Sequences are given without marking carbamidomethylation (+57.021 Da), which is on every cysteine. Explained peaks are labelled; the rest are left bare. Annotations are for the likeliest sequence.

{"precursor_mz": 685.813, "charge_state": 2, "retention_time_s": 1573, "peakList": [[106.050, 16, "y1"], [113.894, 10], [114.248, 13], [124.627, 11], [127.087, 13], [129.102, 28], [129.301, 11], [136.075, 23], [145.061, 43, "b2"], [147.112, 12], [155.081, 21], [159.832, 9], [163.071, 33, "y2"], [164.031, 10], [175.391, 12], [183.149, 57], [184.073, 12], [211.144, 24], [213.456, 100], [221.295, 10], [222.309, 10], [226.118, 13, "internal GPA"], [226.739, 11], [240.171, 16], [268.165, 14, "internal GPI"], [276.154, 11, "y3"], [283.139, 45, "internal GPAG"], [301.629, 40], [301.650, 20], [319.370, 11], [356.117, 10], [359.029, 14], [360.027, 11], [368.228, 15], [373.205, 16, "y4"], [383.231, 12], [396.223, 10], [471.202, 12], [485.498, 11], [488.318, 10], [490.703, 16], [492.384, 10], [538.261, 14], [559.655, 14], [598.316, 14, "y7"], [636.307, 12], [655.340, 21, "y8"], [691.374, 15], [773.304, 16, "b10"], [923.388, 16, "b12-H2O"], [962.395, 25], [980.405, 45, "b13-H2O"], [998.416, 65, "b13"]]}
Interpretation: GSDGSGGPTGPAGPIGS
Certainty: fairly confident, 90%
Calculated mass: 1369.6110 Da
Cleavages seen: 7 of 16
Precursor neutral mass: 1369.611 Da
Order not shown by the fragments: G1-S2, D3-T9, P11-G13

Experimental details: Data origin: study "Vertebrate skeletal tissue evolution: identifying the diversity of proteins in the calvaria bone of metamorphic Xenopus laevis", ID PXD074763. The sample originates from Xenopus laevis. Experimental condition: material: calvaria bone (frontoparietal); time: stage NF60 (metamorphic tadpole). Digest: trypsin. Fragmentation was carried out by HCD, with Q Exactive HF-X as the instrument.